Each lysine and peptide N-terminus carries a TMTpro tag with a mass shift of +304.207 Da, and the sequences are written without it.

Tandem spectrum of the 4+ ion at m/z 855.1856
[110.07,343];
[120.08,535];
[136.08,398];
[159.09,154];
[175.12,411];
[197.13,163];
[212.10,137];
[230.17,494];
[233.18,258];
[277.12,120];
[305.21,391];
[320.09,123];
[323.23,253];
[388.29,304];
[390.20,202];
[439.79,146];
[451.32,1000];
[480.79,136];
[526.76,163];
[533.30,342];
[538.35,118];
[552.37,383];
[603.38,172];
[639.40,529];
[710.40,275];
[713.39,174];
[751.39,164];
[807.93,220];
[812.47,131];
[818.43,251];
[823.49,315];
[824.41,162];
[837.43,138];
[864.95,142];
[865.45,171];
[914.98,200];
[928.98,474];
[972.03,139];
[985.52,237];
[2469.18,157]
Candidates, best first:
  GGNIGDGGGAADRVINQILTEM[Oxidation]DGM[Oxidation]STK - 0.90
Modified residues: oxidation on M22 and oxidation on M25; Share of listed intensity explained: 42%; Bond coverage: 10 of 27; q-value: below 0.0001; Species: Homo sapiens
Fragment matches: y_1 (451.32) | y_2 (552.37) | y_3 (639.40) | b_3 (533.30) | b_6 (818.43) | b_14++ (751.39) | b_15++ (807.93) | b_16++ (864.95) | b_17++ (928.98) | b_18++ (985.52) | int(M[Oxidation]DG) (320.09) | whole tag (305.21) | b_16++ 13C (865.45)

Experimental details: The sample was prepared from Homo sapiens. Conditions of this sample: strain: LNCaP; material: nuclear lysate. The protein sample was treated with trypsin for digestion. Spectra from Orbitrap Exploris 480, fragmentation method HCD.